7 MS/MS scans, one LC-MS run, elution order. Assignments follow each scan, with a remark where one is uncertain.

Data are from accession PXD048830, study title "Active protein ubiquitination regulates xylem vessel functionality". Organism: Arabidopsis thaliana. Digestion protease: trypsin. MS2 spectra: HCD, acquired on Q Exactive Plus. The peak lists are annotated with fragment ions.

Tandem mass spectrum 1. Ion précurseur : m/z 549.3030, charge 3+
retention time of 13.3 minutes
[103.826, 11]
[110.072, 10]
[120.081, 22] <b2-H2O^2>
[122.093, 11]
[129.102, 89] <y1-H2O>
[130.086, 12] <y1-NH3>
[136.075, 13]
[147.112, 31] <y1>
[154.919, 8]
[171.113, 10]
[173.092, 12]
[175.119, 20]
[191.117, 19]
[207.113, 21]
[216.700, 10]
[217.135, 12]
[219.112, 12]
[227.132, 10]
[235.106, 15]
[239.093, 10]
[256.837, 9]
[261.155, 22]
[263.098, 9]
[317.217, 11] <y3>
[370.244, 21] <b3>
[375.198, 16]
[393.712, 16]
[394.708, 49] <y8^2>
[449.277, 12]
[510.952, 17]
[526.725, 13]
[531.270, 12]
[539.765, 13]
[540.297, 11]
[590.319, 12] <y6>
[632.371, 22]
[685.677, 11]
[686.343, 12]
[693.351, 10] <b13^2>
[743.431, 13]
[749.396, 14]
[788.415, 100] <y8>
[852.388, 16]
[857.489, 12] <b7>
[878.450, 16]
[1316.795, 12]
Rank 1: KQIASSK[GG]PTGSEGLK selected as M+1
ID confidence: 85%
Runners-up: other (prob. 15%)
Theoretical neutral mass: 1643.8842 Da
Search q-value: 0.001
Residues the ladder does not order: K1-I3, A4-K7, P8-T9, G10-E12

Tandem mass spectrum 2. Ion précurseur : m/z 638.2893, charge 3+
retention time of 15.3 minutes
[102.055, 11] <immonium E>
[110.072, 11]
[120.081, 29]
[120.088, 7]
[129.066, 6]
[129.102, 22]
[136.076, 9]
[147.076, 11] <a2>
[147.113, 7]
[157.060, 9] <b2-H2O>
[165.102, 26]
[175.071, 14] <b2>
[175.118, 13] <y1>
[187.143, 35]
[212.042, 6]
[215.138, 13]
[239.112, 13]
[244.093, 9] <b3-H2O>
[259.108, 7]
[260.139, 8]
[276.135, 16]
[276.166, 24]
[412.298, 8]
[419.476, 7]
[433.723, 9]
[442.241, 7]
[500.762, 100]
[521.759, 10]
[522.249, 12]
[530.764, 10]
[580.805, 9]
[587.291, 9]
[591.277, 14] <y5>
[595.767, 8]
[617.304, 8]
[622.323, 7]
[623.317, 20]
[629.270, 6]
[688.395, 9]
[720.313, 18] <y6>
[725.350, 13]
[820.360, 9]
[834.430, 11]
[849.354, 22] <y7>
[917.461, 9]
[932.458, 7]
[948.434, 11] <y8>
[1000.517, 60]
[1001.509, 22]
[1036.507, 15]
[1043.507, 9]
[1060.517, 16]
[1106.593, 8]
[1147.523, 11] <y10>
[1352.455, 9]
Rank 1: SSSSSSK[GG]AQVEETDEAR selected as M+1
ID confidence: 90%
Theoretical neutral mass: 1910.8454 Da
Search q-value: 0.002
Residues the ladder does not order: S3-K7, A8-Q9, T13-A16

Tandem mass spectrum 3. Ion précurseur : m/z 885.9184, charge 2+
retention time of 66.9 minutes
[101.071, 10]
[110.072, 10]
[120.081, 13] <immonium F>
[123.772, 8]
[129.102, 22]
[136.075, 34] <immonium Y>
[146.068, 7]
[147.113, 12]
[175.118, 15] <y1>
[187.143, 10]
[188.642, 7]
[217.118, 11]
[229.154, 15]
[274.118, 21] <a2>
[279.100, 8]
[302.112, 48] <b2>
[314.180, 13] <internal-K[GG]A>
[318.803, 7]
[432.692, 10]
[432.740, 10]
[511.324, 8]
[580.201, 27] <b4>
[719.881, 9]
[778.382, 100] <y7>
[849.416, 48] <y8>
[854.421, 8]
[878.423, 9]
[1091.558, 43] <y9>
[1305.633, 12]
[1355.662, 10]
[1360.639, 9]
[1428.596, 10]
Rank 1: DWYDVK[GG]APGSFTNR selected as M+1
ID confidence: 99%
Theoretical neutral mass: 1768.8169 Da
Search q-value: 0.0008
From protein: Small ribosomal subunit protein eS1y (RPS3AB, Q42262)
Residues the ladder does not order: D1-W2, Y3-D4, P8-N13

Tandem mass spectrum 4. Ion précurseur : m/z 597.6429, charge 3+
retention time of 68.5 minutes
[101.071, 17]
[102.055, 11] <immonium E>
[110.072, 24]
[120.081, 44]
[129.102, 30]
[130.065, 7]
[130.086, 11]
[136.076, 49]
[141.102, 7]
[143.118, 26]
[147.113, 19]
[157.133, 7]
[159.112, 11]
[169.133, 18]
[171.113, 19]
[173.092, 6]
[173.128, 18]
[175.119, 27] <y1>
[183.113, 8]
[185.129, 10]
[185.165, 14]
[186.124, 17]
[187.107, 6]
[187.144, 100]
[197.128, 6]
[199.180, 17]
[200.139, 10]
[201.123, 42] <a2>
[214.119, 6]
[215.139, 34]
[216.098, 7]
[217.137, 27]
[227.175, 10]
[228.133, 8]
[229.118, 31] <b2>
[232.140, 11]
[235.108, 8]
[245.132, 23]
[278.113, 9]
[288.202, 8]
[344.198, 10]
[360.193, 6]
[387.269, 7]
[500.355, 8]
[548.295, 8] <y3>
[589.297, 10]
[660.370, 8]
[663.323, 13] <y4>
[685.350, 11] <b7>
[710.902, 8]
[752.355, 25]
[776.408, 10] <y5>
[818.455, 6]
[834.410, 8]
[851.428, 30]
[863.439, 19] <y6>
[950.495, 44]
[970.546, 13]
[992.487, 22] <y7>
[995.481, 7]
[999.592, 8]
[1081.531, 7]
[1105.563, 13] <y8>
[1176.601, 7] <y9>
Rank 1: VEVTNAAIESLDK[GG]MR selected as M+1
ID confidence: 99%
Theoretical neutral mass: 1788.9040 Da
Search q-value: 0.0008
Residues the ladder does not order: V1-E2, V3-A6, K13-M14

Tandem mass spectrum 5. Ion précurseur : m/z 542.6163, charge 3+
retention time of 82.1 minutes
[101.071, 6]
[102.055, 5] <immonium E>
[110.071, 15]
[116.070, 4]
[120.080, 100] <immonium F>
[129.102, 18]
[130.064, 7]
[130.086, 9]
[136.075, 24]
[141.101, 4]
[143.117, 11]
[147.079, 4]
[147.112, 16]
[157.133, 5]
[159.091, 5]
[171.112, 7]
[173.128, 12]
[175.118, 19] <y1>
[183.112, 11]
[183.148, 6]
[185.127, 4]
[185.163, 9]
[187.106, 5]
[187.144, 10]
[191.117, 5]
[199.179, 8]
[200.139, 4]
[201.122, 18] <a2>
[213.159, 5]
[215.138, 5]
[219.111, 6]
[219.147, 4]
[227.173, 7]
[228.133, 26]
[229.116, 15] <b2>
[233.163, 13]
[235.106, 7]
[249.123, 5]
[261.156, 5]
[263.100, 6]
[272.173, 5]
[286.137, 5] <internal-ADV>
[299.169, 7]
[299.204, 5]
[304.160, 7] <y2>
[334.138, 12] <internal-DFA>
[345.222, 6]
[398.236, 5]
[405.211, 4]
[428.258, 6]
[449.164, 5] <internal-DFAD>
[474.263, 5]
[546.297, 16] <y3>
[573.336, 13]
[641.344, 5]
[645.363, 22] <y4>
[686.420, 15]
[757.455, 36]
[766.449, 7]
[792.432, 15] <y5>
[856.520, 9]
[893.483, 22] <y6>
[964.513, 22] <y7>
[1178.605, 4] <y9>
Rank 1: LDFADVATFVK[GG]ER selected as M+1
ID confidence: 99%
Theoretical neutral mass: 1623.8257 Da
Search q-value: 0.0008
Residues the ladder does not order: L1-D2, F3-A4, D5-V6

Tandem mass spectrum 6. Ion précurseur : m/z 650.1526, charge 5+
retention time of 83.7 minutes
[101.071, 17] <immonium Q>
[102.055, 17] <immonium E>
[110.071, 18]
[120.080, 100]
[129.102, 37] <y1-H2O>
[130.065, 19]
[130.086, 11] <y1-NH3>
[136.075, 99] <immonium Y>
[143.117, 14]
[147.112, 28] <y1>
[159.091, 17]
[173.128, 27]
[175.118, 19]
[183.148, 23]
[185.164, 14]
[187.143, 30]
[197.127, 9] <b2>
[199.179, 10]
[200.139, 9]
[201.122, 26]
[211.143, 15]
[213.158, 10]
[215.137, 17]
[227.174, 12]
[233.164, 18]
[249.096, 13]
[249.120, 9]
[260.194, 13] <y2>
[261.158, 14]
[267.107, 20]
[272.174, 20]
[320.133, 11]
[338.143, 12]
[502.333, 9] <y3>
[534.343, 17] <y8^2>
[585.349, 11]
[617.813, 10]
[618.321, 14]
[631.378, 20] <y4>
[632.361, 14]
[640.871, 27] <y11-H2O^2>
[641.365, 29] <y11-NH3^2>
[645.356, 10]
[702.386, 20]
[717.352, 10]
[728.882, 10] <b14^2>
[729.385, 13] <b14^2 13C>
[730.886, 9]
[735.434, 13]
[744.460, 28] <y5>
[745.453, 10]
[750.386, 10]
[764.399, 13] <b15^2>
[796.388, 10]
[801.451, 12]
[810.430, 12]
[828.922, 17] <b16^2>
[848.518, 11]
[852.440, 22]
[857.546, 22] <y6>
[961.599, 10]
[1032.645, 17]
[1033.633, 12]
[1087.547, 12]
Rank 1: VPYVGDKEPLSSLAAEYQSGSPILLEK[GG]IK selected as M+1
ID confidence: 90%
Theoretical neutral mass: 3244.7231 Da
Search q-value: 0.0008
Residues the ladder does not order: V1-P2, Y3-A14, Y17-S21, P22-I23

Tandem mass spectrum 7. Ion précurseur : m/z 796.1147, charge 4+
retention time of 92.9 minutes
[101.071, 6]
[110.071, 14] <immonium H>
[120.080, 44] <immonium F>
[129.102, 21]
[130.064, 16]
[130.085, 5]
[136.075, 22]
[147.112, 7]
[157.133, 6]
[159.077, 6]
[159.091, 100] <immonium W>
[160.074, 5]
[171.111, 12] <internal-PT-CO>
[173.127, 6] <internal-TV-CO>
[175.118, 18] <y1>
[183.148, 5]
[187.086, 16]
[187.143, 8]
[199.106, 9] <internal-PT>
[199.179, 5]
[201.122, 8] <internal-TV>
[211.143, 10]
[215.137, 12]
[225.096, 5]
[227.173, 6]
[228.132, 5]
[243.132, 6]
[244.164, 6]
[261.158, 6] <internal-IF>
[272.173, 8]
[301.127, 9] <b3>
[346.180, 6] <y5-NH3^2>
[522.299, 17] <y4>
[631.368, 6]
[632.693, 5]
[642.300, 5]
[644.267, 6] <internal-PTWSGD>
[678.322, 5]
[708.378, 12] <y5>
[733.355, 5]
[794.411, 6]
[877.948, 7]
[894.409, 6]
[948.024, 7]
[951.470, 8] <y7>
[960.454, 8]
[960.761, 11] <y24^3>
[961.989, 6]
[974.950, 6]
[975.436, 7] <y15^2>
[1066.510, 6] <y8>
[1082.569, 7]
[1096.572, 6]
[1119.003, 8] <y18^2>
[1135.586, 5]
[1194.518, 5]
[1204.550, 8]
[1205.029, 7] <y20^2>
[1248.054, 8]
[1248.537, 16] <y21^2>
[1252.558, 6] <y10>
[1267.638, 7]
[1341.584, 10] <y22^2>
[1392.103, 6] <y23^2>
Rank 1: GGWPTWSGDSTVFFHHQ[Deamidated]ADDGWWSIFR selected as M+1
ID confidence: 60%
Runners-up: GGWPTWSGDSTVFFHHQADDGWWSIFR selected as M+2 (prob. 25%)
The 1 Da shift has two readings: isotope or deamidation.